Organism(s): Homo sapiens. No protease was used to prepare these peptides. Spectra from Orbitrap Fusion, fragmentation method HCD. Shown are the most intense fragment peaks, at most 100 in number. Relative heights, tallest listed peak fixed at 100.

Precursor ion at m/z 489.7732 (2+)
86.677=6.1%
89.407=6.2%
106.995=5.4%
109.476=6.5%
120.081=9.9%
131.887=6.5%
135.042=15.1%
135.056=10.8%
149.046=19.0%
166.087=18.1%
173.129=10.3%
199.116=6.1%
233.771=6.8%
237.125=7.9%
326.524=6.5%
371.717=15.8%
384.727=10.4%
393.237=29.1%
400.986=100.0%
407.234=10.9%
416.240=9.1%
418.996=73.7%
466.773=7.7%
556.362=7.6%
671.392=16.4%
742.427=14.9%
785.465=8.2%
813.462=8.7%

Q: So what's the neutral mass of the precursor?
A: 977.532 Da, which is the difference m/z − 1.00728 multiplied by 2.

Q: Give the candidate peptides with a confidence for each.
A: SIRAKDAAF - 95%

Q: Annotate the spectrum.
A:
* 120.081 = imm(F)
* 166.087 = y1
* 173.129 = a2
* 237.125 = y2
* 371.717 = b7++
* 407.234 = b8++
* 556.362 = b5
* 671.392 = b6
* 742.427 = b7
* 785.465 = a8
* 813.462 = b8